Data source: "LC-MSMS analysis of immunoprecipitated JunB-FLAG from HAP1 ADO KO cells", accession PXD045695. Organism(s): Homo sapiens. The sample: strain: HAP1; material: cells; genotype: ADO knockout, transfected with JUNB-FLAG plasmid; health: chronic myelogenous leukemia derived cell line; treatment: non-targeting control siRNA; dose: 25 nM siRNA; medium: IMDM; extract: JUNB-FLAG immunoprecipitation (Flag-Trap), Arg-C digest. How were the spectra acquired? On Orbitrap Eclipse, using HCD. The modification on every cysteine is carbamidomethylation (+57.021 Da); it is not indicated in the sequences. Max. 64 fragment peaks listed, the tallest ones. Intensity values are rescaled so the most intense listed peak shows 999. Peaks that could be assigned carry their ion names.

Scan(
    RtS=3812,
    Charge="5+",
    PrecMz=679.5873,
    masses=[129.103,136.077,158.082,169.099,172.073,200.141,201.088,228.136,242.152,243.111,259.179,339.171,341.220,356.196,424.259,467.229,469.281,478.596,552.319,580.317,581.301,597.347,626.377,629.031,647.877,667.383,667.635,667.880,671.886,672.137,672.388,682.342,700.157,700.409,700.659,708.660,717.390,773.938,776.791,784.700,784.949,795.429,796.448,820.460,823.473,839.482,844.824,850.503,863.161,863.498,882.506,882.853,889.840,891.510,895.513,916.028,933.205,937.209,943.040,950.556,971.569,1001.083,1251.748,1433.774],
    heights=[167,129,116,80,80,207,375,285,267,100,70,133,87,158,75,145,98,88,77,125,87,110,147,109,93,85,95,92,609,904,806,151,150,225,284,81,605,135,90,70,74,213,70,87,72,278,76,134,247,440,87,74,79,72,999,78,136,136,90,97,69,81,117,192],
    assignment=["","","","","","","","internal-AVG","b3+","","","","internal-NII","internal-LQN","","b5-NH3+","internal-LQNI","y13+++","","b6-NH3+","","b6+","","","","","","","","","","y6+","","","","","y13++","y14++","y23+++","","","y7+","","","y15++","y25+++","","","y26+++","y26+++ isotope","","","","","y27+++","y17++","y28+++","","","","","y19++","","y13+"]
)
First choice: GALQNIIPASTGAAKAVGKVIPELNGKLTGMAFR (probable)
PTMs: none
Molecular formula: C151H257N43O43S
Share of listed intensity explained: 43%
Bond coverage: 13 of 33
Source protein: Glyceraldehyde-3-phosphate dehydrogenase (GAPDH, P04406)
Location: 201-234
Taxon: Homo sapiens
Measured neutral mass: 3392.900 Da
Order not fixed by the main ion series: G1-L3, Q4-I6, S10-T11, G12-K15, A16-V17, G18-K19, P22-K27, T29-R34